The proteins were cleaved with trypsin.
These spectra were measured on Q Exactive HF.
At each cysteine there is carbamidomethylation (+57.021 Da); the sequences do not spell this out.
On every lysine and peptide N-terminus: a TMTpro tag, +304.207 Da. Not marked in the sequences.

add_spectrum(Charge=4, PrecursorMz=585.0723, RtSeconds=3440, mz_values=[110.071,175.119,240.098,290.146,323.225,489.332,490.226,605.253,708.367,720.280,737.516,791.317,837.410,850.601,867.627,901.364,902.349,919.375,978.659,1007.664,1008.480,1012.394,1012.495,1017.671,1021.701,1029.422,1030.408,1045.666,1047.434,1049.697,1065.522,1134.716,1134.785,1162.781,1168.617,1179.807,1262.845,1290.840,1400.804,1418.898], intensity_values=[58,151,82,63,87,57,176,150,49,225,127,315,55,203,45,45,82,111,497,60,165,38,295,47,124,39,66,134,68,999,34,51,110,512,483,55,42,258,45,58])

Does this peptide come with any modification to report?
None.

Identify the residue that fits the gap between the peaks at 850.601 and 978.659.
Delta = 128.058; match: glutamine (Q) (residue mass 128.059).

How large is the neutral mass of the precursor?
Applying (m/z − 1.00728) × 4 yields 2336.260 Da.

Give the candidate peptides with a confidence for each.
KIQALQQQADDAEDR
Assignment confidence: firm

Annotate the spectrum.
mz,ion
175.119,y1
290.146,y2
490.226,y4
605.253,y5
720.280,y6
737.516,b1
791.317,y7
850.601,b2
901.364,y8-H2O
902.349,y8-NH3
919.375,y8
978.659,b3
1021.701,a4
1029.422,y9-H2O
1030.408,y9-NH3
1047.434,y9
1049.697,b4
1134.785,a5
1162.781,b5
1262.845,a6
1290.840,b6
1418.898,b7

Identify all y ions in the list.
y1, y2, y4, y5, y6, y7, y8 and y9.

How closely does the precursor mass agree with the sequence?
The expected m/z is 585.0718, making the error +0.8 ppm.

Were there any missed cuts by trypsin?
Yes, 1: after K1.

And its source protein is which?
Tropomyosin alpha-4 chain (Tpm4, P09495), residues 13 to 27.